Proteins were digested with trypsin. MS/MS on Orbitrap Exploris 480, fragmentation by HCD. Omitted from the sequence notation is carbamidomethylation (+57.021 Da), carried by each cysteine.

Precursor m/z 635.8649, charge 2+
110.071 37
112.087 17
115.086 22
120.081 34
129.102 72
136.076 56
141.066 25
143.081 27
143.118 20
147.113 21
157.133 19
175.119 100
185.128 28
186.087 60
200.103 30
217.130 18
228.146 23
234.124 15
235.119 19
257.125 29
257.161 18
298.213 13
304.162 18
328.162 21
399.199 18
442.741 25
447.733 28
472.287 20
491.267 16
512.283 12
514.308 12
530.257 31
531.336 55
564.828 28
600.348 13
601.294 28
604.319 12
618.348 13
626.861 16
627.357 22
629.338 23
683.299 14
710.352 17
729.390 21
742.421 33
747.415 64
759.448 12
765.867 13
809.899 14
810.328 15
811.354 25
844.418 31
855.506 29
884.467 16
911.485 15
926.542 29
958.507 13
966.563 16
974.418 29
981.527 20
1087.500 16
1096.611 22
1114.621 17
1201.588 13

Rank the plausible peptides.
AAGQALLDSLRR - 0.99

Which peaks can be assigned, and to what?
175.119 (y1+); 531.336 (y4+); 759.448 (y6+); 472.287 (y8++); 564.828 (y10++); 600.348 (y11++); 143.081 (b2+); 200.103 (b3+); 328.162 (b4+); 399.199 (b5+); 512.283 (b6+); 1096.611 (b11+); 514.308 (y4-NH3+); 629.338 (y5-NH3+); 742.421 (y6-NH3+); 855.506 (y7-NH3+); 926.542 (y8-NH3+); 115.086 (a2+); 626.861 (precursor-H2O++); 627.357 (precursor-NH3++); 257.125 (int AGQ); 112.087 (immonium R-NH3)
Another precursor seems to contribute: LALYQEYTDR (2+), giving 185.128 (b2+); 298.213 (b3+); 683.299 (y5+); 811.354 (y6+); 974.418 (y7+); 1087.500 (y8+)